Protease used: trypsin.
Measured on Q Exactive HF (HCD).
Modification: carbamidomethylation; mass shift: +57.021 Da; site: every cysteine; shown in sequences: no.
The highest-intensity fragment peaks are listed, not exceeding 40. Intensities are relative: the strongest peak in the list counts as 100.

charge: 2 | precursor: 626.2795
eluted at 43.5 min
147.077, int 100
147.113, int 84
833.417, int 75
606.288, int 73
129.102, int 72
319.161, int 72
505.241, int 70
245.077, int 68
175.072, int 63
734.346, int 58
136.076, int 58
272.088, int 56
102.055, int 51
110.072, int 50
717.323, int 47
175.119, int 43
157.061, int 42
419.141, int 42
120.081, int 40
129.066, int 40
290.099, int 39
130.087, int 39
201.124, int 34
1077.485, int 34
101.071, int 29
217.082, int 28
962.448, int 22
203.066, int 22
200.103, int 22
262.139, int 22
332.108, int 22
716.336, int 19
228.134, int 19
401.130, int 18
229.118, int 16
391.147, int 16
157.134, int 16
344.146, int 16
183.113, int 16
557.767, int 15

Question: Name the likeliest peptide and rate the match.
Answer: SSDEVQTWGDK (confidence 0.99)

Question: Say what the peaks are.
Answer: a2 = 147.077 | y1 = 147.113 | y7 = 833.417 | y5 = 606.288 | y1-18 = 129.102 | y3 = 319.161 | y4 = 505.241 | DE internal = 245.077 | b2 = 175.072 | y6 = 734.346 | b3-18 = 272.088 | imm. E = 102.055 | y6-17 = 717.323 | b2-18 = 157.061 | b4 = 419.141 | b3 = 290.099 | y1-17 = 130.087 | EV-28 internal = 201.124 | y9 = 1077.485 | imm. Q = 101.071 | DE-28 internal = 217.082 | SD internal = 203.066 | y2 = 262.139 | SDE internal = 332.108 | y6-18 = 716.336 | VQ internal = 228.134 | b4-18 = 401.130 | EV internal = 229.118 | a4 = 391.147 | DEV internal = 344.146

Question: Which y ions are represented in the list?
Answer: y1, y2, y3, y4, y5, y6, y7 and y9.

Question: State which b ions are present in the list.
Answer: b2, b3 and b4.

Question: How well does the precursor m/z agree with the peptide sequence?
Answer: The theoretical m/z is 626.2780, which gives an error of +2.3 ppm.